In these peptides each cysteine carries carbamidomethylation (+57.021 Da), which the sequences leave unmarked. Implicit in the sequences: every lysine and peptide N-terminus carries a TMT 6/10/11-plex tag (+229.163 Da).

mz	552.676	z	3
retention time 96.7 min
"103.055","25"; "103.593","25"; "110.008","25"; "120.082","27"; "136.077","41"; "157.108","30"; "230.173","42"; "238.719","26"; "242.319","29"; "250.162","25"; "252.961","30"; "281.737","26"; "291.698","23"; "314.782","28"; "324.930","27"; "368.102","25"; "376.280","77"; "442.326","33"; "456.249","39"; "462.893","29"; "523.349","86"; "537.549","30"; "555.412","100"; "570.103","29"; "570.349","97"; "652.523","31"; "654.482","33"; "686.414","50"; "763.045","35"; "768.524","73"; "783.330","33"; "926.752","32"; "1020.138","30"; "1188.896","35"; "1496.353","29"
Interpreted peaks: 120.08 imm. F, 136.08 imm. Y, 230.17 whole tag, 376.28 y1, 442.33 b2, 523.35 y2, 555.41 b3, 654.48 b4, 686.41 y3, 768.52 b5
Sequences that fit: {"LVLVNAMYFK": 0.99}
Modified residues: only the fixed ones | Formula: C74[13C]8H132N14[15N]2O17S | Calculated mass: 1654.9886 Da | Share of listed intensity explained: 42% | Cleavages seen: 7 of 9 | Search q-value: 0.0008 | From protein: Serpin B8 (Serpinb8, O08800) | Protein positions: 159-168 | Neutral mass: 1655.006 Da

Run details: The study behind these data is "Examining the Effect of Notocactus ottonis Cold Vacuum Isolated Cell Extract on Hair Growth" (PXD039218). Skin proteins extracted, FASP trypsin digestion, TMT 10-plex labelling, basic pH reversed-phase stage-tip fractionation into 12 fractions, LC-MS/MS on Q Exactive. Recorded for this sample: organism: Mus musculus; material: skin; treatment: vehicle (propylene glycol, ethanol, water); time: 1 week; fraction: 4. The digest was prepared with trypsin. Run on Q Exactive, fragmented with HCD.